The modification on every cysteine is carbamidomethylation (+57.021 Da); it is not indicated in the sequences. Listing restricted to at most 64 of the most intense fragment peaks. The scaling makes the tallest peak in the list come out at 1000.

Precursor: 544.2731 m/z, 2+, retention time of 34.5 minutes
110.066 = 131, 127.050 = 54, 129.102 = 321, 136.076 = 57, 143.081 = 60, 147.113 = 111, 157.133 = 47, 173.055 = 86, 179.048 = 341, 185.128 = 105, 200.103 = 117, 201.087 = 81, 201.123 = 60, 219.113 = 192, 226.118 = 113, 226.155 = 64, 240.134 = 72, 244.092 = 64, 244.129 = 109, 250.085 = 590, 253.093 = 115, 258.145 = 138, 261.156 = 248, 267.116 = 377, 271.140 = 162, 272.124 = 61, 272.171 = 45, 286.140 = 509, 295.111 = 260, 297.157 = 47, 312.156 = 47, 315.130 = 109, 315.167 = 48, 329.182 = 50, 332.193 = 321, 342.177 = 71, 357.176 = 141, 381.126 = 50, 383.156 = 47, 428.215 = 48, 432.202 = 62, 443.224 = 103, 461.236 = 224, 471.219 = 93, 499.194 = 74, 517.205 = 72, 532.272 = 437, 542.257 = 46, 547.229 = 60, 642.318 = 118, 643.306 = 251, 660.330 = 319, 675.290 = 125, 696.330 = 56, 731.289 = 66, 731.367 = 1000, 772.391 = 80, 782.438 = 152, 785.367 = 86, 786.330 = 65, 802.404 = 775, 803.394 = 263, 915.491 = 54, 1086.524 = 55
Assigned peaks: y1 147.11, y2 261.16, y3 332.19, y4 461.24, y5 532.27, y6 660.33, y7 731.37, y8 802.40, y9 915.49, b2 173.06, b3 286.14, b4 357.18, b5 428.22, y1-H2O 129.10, y2-NH3 244.13, y3-NH3 315.17, y4-H2O 443.22, y6-H2O 642.32, y6-NH3 643.31, a3 258.15, a4 329.18, int AA 143.08, int IA-CO 157.13, int IA 185.13, int AQ 200.10, int AE 201.09, int AAQ 271.14, int AEA 272.12, int EAN 315.13, int AAQA 342.18
Proposed peptide: GDIAAQAEANK (firm)
Mods: none
Precursor mass error: +1.0 ppm
Matched intensity: 60%
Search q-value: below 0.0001

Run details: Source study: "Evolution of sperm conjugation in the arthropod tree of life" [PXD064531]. The digestion used trypsin. The instrument in this experiment was Orbitrap Fusion Lumos.